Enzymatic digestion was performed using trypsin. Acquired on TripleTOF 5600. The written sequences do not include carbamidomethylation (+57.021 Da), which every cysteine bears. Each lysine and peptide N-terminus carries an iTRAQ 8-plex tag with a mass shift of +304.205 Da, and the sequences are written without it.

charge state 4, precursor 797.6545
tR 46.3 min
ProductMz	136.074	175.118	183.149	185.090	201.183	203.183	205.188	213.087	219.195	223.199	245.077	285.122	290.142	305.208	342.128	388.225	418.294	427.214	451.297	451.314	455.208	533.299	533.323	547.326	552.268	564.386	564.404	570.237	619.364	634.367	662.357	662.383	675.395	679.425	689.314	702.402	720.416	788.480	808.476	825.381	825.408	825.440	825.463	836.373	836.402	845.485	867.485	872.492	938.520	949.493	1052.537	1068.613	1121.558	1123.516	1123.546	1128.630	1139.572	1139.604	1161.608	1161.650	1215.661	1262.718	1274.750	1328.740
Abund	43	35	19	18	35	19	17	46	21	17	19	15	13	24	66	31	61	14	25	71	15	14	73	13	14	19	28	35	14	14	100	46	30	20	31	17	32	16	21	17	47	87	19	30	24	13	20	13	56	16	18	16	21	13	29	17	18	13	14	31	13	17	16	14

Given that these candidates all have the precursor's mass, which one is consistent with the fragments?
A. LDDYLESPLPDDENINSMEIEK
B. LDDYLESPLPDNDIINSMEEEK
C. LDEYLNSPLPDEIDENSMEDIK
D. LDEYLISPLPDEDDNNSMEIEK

C: LDEYLNSPLPDEIDENSMEDIK. The b and y ions that match come to 3 for A, 3 for B, 11 for C and 6 for D.

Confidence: 99%
Assigned peaks: 662.357 [b3] | 825.440 [b4] | 533.323 [b2] | 451.314 [y1] | 342.128 [internal PDE] | 418.294 [b1] | 938.520 [b5] | 136.074 [immonium Y] | 570.237 [internal PDEID] | 1123.546 [y7-NH3] | 564.404 [y2] | 808.476 [y4] | 1121.558 [b7-H2O] | 679.425 [y3] | 1052.537 [b6] | 552.268 [internal PLPDE] | 634.367 [a3] | 1139.604 [b7]